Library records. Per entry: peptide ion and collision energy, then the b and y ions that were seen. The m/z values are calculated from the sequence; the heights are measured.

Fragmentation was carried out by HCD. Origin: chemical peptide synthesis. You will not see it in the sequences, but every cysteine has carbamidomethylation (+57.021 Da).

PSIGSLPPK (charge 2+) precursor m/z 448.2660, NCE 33
(147.11,28) <y1>,
(185.09,17) <b2>,
(244.17,100) <y2>,
(298.18,3) <b3>,
(355.20,5) <b4>,
(442.23,51) <b5>,
(454.30,49) <y4>,
(555.31,15) <b6>,
(652.37,18) <b7>,
(711.44,24) <y7>,
(798.47,94) <y8>

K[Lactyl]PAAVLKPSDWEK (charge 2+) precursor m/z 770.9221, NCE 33
(147.11,20) <y1>,
(276.16,8) <y2>,
(298.18,25) <b2>,
(369.21,59) <b3>,
(440.25,29) <b4>,
(462.23,21) <y3>,
(539.32,26) <b5>,
(540.31,6) <b10^2>,
(577.26,8) <y4>,
(586.82,6) <y10^2>,
(622.34,7) <y11^2>,
(652.40,16) <b6>,
(664.29,7) <y5>,
(670.86,54) <y12^2>,
(761.35,100) <y6>,
(780.50,9) <b7>,
(889.44,35) <y7>,
(1002.53,43) <y8>,
(1079.61,10) <b10>,
(1101.59,31) <y9>,
(1172.63,29) <y10>,
(1243.67,33) <y11>,
(1265.69,5) <b11>,
(1340.72,20) <y12>,
(1394.73,8) <b12>

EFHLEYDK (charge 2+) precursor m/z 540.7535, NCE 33
(147.11,60) <y1>,
(262.14,39) <y2>,
(277.12,3) <b2>,
(402.70,100) <y6^2>,
(414.18,54) <b3>,
(425.20,40) <y3>,
(476.23,24) <y7^2>,
(527.26,13) <b4>,
(554.25,45) <y4>,
(656.30,17) <b5>,
(667.33,78) <y5>,
(804.39,42) <y6>,
(819.37,2) <b6>,
(934.39,7) <b7>,
(951.46,2) <y7>

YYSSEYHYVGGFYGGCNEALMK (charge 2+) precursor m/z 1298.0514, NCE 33
(147.11,48) <y1>,
(278.15,64) <y2>,
(327.13,30) <b2>,
(391.24,46) <y3>,
(414.17,13) <b3>,
(462.27,51) <y4>,
(591.32,13) <y5>,
(630.24,15) <b5>,
(705.36,16) <y6>,
(793.30,20) <b6>,
(865.39,14) <y7>,
(922.41,17) <y8>,
(930.36,100) <b7>,
(979.43,41) <y9>,
(1067.42,14) <b18^2>,
(1093.43,58) <b8>,
(1142.50,21) <y10>,
(1192.49,45) <b9>,
(1306.54,18) <b11>,
(1346.59,13) <y12>,
(1403.61,65) <y13>,
(1453.61,14) <b12>,
(1502.68,25) <y14>,
(1665.74,16) <y15>,
(1673.69,13) <b14>,
(1802.80,13) <y16>

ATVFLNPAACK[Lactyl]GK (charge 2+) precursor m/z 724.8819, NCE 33
(147.11,15) <y1>,
(173.09,42) <b2>,
(204.13,28) <y2>,
(272.16,100) <b3>,
(404.25,95) <y3>,
(419.23,60) <b4>,
(515.77,7) <y9^2>,
(532.31,17) <b5>,
(589.31,8) <y10^2>,
(651.83,10) <b12^2>,
(1276.67,8) <y11>,
(1302.65,19) <b12>

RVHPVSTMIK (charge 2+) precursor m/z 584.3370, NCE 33
(147.11,49) <y1>,
(256.18,3) <b2>,
(260.20,33) <y2>,
(295.18,12) <b5^2>,
(338.70,9) <b6^2>,
(389.22,46) <b7^2>,
(391.24,8) <y3>,
(393.24,24) <b3>,
(454.74,19) <b8^2>,
(456.75,1) <y8^2>,
(492.29,5) <y4>,
(511.28,4) <b9^2>,
(579.32,9) <y5>,
(589.36,16) <b5>,
(676.39,6) <b6>,
(678.39,1) <y6>,
(775.44,21) <y7>,
(777.44,34) <b7>,
(908.48,100) <b8>,
(912.50,4) <y8>,
(1011.57,3) <y9>,
(1021.56,45) <b9>

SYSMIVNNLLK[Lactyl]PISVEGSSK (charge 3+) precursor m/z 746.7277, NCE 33
(147.11,5) <y1>,
(234.14,3) <y2>,
(251.10,10) <b2>,
(321.18,2) <y3>,
(338.13,11) <b3>,
(347.17,1) <y7^2>,
(378.20,10) <y4>,
(452.24,8) <y9^2>,
(469.18,4) <b4>,
(507.24,12) <y5>,
(552.30,7) <y10^2>,
(582.26,5) <b5>,
(606.31,12) <y6>,
(681.33,3) <b6>,
(693.34,30) <y7>,
(795.37,5) <b7>,
(806.43,8) <y8>,
(903.48,100) <y9>,
(909.41,4) <b8>,
(1022.50,8) <b9>,
(1103.59,18) <y10>,
(1216.68,9) <y11>,
(1557.85,1) <y14>